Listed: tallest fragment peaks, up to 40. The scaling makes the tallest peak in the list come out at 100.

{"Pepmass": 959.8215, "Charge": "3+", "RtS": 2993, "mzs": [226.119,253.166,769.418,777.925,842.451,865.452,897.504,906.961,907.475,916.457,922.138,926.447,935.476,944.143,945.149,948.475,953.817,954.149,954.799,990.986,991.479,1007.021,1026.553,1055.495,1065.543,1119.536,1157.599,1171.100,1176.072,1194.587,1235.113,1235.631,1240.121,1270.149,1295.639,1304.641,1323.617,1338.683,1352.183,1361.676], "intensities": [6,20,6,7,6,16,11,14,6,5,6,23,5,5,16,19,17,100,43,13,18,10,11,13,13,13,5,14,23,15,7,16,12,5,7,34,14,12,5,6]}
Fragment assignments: 253.166 [b2-NH3], 769.418 [b12-NH3²⁺], 777.925 [b12²⁺], 842.451 [b13²⁺], 865.452 [y7], 897.504 [b7], 906.961 [b14²⁺], 926.447 [y15²⁺], 953.817 [p-H2O³⁺], 954.149 [p-NH3³⁺], 990.986 [y16²⁺], 991.479 [y16²⁺ M+1], 1007.021 [b16²⁺], 1026.553 [b8], 1055.495 [y17²⁺], 1065.543 [y9], 1119.536 [y18²⁺], 1157.599 [b9], 1171.100 [b19²⁺], 1176.072 [y19²⁺], 1194.587 [y10], 1235.113 [b20²⁺], 1240.121 [y20²⁺], 1270.149 [b21-NH3²⁺], 1295.639 [y21-H2O²⁺], 1304.641 [y21²⁺], 1323.617 [y11], 1352.183 [b22²⁺]
Best match: LREKLQEEMLQREEAENTLQSFR
Est. probability: 0.99
Alternatives: none close
PTMs: none; Molecular formula: C121H201N37O42S; Calculated monoisotopic mass: 2876.4451 Da; Error: -0.8 ppm; Intensity explained: 76%; Precursor neutral mass: 2876.443 Da; Stretches of unproven order: L1-R2, L10-R12, A15-E16, N17-L19, S21-F22

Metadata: The sample derives from Homo sapiens. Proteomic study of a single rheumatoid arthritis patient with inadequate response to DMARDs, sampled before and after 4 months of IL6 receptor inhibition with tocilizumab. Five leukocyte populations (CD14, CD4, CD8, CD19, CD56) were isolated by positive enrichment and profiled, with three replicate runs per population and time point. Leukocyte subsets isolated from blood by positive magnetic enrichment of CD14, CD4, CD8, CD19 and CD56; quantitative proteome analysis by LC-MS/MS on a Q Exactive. Sample details: clinical group: rheumatoid arthritis; material: CD14+ monocytes; method: LC-MS/MS Q Exactive. The sample was digested using trypsin. Dissociation method: HCD.